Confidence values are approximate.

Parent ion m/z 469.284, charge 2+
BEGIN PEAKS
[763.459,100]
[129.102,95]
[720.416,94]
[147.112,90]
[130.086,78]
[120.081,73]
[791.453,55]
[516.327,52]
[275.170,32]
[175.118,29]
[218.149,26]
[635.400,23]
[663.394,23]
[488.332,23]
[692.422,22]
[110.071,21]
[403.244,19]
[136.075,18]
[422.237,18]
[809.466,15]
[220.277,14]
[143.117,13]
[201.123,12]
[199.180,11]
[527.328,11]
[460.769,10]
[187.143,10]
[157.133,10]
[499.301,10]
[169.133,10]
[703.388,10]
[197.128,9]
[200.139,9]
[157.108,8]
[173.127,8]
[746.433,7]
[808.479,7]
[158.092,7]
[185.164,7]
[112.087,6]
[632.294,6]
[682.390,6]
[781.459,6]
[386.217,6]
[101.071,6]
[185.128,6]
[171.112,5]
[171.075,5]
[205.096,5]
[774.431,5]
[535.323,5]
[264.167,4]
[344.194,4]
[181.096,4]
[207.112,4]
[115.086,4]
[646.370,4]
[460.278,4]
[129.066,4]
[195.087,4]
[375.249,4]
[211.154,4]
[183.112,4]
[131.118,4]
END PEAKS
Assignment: RVFIFGAK
Confidence in the match: 0.99
Calculated mass: 936.5545 Da; Explained intensity: 77%; Backbone bonds with an ion: 7 of 7; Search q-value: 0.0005
Identified fragments: 147.11 is y1, 218.15 is y2, 275.17 is y3, 422.24 is y4, 535.32 is y5, 682.39 is y6, 781.46 is y7, 403.24 is b3, 516.33 is b4, 663.39 is b5, 720.42 is b6, 791.45 is b7, 129.10 is y1-H2O, 130.09 is y1-NH3, 200.14 is y2-H2O, 201.12 is y2-NH3, 386.22 is b3-NH3, 499.30 is b4-NH3, 646.37 is b5-NH3, 703.39 is b6-NH3, 774.43 is b7-NH3, 375.25 is a3, 488.33 is a4, 635.40 is a5, 692.42 is a6, 763.46 is a7, 460.28 is precursor-H2O^2+, 460.77 is precursor-NH3^2+, 101.07 is GA-CO internal, 129.07 is GA internal, 205.10 is FG internal, 112.09 is imm(R-NH3), 120.08 is imm(F)

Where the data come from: Experimental condition: organism: Homo sapiens; material: ancient dental calculus; protein fraction: insoluble (GuHCl). The sample was digested using trypsin.